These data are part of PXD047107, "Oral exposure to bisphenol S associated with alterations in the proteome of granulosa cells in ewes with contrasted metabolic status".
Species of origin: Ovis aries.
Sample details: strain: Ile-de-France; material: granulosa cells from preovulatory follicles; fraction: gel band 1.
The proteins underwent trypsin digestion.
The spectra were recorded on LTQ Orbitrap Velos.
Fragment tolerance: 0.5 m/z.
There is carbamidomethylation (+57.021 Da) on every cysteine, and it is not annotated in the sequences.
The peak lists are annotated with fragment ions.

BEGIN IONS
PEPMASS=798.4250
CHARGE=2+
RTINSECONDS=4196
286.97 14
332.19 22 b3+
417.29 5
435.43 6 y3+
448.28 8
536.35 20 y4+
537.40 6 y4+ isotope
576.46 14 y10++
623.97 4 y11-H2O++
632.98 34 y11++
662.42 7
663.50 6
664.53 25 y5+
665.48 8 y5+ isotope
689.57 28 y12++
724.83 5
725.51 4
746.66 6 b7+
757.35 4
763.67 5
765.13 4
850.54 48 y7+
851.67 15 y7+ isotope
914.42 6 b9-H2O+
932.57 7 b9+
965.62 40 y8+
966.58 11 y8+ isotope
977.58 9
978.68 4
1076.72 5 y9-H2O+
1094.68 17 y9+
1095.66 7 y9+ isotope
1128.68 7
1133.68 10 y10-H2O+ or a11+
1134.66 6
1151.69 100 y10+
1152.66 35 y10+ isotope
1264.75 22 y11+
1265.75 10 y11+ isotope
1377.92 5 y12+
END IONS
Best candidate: FALLGEDGEKTFLR
ID confidence: 99%
Calculated mass: 1594.8355 Da | Precursor error: -0.0 ppm | Intensity explained: 85% | Cleavages seen: 9 of 13 | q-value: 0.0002 | Precursor neutral mass: 1594.835 Da | Order not fixed by the main ion series: F1-A2, G8-E9, F12-R14